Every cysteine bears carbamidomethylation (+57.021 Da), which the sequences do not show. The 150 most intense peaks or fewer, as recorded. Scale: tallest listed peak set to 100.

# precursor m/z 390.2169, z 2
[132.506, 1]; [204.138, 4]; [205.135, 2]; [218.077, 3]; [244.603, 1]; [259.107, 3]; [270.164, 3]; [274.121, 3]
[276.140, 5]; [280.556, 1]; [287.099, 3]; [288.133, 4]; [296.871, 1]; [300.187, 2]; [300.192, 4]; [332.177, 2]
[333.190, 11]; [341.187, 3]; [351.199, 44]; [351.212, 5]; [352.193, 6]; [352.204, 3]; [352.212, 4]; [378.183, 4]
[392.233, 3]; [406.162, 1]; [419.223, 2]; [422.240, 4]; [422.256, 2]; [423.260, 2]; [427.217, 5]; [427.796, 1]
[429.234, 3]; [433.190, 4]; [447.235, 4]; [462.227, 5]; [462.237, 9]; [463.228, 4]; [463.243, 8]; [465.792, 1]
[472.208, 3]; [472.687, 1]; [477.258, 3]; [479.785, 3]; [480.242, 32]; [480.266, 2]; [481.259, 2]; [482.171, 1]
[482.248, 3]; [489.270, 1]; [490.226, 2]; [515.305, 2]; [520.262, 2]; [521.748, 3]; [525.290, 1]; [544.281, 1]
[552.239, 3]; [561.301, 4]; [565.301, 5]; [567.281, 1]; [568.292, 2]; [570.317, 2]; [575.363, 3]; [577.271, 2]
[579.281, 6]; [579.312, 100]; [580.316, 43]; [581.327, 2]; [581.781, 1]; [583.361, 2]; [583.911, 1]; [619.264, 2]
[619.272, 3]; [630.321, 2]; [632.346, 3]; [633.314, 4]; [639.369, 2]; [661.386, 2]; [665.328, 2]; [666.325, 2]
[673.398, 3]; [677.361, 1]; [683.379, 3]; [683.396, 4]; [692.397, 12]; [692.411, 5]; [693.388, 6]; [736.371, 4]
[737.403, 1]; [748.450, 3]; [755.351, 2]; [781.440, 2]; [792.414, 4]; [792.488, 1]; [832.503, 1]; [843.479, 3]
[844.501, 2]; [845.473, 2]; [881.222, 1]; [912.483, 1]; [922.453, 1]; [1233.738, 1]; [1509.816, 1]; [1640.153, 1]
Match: SLVEFGK (confidence 0.99)
Mods: none
Cleavages seen: 6 of 6
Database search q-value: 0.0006
Source protein: DUF4129 domain-containing protein (NEF87_004458, A0ABY6HXB7)
Measured neutral mass: 778.419 Da
Residues the ladder does not order: none
Peak assignments:
y2 204.138
b3 300.192
y3-H2O 333.190
y3 351.199
y3 iso1 352.204
b4 429.234
y4-H2O 462.237
y4 480.242
internal-LVEF 489.270
y5-H2O 561.301
y5 579.312
y5 iso1 580.316
b6 633.314
y6 692.397

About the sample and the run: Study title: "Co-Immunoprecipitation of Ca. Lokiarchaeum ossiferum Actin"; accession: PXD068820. organism=Candidatus Lokiarchaeum ossiferum. Proteins were digested with trypsin. Instrument | timsTOF HT.